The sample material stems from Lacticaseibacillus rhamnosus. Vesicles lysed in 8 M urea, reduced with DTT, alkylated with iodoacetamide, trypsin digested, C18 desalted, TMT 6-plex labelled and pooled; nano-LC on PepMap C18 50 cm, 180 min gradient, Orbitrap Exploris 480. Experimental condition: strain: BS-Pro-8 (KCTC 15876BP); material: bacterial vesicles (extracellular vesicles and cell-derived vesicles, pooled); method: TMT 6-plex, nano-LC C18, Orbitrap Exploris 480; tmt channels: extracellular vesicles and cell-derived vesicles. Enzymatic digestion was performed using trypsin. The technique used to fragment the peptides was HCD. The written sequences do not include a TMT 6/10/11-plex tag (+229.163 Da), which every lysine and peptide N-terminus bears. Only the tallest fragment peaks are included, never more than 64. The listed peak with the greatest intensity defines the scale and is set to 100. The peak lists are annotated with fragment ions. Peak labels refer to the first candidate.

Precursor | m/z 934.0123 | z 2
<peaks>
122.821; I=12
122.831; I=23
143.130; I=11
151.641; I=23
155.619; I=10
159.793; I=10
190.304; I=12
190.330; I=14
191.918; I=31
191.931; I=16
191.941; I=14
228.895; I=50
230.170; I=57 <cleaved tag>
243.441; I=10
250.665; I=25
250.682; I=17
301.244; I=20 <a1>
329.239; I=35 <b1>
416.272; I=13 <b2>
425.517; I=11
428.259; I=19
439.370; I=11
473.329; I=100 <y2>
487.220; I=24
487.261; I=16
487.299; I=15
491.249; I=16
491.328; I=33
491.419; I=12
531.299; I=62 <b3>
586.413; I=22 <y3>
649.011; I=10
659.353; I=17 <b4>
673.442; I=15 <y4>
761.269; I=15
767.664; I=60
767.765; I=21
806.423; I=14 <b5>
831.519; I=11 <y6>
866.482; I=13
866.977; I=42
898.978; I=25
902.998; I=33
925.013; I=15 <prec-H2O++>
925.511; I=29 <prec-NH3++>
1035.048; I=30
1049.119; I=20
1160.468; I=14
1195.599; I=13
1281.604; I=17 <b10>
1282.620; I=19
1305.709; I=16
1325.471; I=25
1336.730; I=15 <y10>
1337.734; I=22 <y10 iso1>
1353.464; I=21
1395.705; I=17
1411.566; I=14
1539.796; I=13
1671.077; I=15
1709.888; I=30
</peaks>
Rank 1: VSDQFETGTSLPK
Conf.: 99%
Other candidates: nothing close
Calculated mass: 1866.0140 Da; Precursor mass error: -2.1 ppm; Bonds covered: 9 of 12